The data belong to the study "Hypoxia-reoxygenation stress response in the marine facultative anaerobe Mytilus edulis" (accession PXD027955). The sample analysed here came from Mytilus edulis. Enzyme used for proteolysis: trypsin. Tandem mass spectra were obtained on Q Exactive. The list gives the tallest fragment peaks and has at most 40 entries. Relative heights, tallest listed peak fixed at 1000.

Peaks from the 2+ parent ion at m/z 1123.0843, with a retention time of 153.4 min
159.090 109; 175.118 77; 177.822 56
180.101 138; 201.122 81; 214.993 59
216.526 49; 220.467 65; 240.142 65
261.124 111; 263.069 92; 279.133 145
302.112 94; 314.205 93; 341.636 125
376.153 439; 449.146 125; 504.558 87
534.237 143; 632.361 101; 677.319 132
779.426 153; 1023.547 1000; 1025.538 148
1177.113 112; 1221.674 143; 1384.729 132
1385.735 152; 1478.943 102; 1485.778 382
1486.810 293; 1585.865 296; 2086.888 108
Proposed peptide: IM(+15.99)DWVVTYVVPFFGLDSLK (90%)
PTMs: oxidation on M2; Calculated mass: 2244.1541 Da; Precursor mass error: -0.0 ppm; Explained intensity: 60%; Backbone bonds with an ion: 8 of 18; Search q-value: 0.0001; Protein: GPR158/179 extracellular domain-containing protein (MEDL_33437, A0A8S3SHR1); Neutral mass: 2244.154 Da; Residues whose order the peaks leave open: I1-M2, W4-V6, P11-F12, G14-K19
Labelled peaks:
159.090 109 <immonium W>; 175.118 77 <n/a>; 177.822 56 <n/a>
180.101 138 <n/a>; 201.122 81 <internal VT>; 214.993 59 <n/a>
216.526 49 <n/a>; 220.467 65 <n/a>; 240.142 65 <n/a>
261.124 111 <b_2>; 263.069 92 <internal M(+15.99)D>; 279.133 145 <n/a>
302.112 94 <internal DW>; 314.205 93 <n/a>; 341.636 125 <n/a>
376.153 439 <b_3>; 449.146 125 <internal M(+15.99)DW>; 504.558 87 <n/a>
534.237 143 <n/a>; 632.361 101 <y_6>; 677.319 132 <internal PFFGLD>
779.426 153 <y_7>; 1023.547 1000 <y_9>; 1025.538 148 <n/a>
1177.113 112 <n/a>; 1221.674 143 <y_11>; 1384.729 132 <y_12>
1385.735 152 <y_12 13C>; 1478.943 102 <n/a>; 1485.778 382 <y_13>
1486.810 293 <n/a>; 1585.865 296 <n/a>; 2086.888 108 <n/a>